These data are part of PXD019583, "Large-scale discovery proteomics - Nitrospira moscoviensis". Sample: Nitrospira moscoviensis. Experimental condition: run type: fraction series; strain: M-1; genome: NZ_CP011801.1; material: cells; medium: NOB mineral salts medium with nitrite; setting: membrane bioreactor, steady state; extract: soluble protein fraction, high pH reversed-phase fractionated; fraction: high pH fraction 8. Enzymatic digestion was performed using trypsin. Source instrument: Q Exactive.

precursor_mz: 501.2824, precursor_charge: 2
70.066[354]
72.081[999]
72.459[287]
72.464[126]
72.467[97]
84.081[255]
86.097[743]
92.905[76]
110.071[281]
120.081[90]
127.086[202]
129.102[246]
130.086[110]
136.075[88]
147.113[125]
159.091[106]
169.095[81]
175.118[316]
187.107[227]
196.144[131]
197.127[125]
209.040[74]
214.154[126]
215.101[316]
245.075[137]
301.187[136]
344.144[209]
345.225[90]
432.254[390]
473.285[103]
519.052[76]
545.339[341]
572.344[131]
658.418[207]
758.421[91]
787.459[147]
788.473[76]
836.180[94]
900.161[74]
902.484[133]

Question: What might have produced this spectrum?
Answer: VDELISGIR (confidence 99%)

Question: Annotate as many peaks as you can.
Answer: y1 = 175.118 | y3 = 345.225 | y4 = 432.254 | y5 = 545.339 | y6 = 658.418 | y7 = 787.459 | y8 = 902.484 | b2 = 215.101 | b3 = 344.144 | a2 = 187.107 | int DE = 245.075 | immonium V = 72.081 | immonium L/I = 86.097